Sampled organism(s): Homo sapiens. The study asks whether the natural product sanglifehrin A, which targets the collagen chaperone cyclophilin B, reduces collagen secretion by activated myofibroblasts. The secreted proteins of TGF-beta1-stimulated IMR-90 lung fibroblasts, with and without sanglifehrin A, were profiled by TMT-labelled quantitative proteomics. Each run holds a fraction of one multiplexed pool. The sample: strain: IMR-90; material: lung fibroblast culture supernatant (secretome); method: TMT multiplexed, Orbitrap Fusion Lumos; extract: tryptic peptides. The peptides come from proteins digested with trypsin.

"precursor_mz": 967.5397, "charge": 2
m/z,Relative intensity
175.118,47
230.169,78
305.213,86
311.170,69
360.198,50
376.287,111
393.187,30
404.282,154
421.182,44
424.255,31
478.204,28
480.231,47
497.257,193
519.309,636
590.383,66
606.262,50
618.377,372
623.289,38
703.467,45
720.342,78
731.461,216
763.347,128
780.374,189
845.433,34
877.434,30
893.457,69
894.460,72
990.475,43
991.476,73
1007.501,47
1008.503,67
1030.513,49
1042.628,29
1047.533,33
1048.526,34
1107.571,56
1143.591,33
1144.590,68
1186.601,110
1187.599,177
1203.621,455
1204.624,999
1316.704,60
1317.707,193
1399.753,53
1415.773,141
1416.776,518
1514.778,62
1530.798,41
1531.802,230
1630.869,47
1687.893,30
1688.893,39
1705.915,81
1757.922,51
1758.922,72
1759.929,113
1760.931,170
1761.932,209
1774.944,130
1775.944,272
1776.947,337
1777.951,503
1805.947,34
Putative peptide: [+304.2071]-VDVIPVNLPGEHGQR, very high
Mods: a TMTpro tag on the N-terminus; Monoisotopic mass: 1933.0706 Da; Precursor error: -3.0 ppm; Matched intensity: 42%; Backbone bonds with an ion: 10 of 14; Taxon: Homo sapiens; Observed mass: 1933.065 Da; Stretches of unproven order: P5-V6, P9-E11, G13-Q14
Fragment ions: 519.309 [b2+] | 1203.621 [y11+] | 618.377 [b3+] | 731.461 [b4+] | 497.257 [y4+] | 780.374 [y7+] | 404.282 [b1+] | 1415.773 [y13+] | 763.347 [y7-NH3+] | 376.287 [a1+] | 1186.601 [y11-NH3+] | 305.213 [tag ion] | 894.460 [y8+ iso1] | 893.457 [y8+] | 311.170 [int(PVN)] | 590.383 [a3+] | 1316.704 [y12+] | 360.198 [y3+] | 606.262 [int(PGEHGQ)] | 480.231 [y4-NH3+] | 175.118 [y1+] | 1007.501 [y9+] | 703.467 [a4+] | 421.182 [int(PGEH)] | 990.475 [y9-NH3+] | 1530.798 [y14+] | 424.255 [int(IPVN)] | 478.204 [int(PGEHG)]